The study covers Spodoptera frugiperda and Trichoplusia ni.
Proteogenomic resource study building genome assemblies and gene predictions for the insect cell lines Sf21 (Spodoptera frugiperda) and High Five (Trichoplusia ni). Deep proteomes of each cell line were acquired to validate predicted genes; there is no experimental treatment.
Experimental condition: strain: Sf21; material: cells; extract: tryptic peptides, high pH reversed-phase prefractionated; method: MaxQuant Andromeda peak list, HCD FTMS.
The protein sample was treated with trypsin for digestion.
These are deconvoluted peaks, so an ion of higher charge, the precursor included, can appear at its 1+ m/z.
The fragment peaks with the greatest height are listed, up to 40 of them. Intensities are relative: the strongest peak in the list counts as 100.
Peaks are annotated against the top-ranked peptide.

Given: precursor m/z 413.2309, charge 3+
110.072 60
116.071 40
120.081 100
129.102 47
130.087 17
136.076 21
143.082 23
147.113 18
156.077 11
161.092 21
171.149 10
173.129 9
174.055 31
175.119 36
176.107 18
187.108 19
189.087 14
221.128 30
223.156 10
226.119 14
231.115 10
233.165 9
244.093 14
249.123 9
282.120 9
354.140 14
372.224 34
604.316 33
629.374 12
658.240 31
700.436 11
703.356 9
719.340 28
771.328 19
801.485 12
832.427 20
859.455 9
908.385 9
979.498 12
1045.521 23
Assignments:
  120.08 immonium F
  129.10 y1-H2O
  372.22 y3
  161.09 a2
  147.11 y1
  130.09 y1-NH3
  189.09 b2
  801.49 y7
  700.44 y6
Rank 1: STFTTSLKPQK, 0.99
Formula: C55H92N14O18; Theoretical neutral mass: 1236.6714 Da; Mass error: -0.4 ppm; Intensity explained: 31%; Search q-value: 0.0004; Protein's organism: Spodoptera frugiperda; Order taken from the database: S1-T2, F3-T4, S6-K8, P9-Q10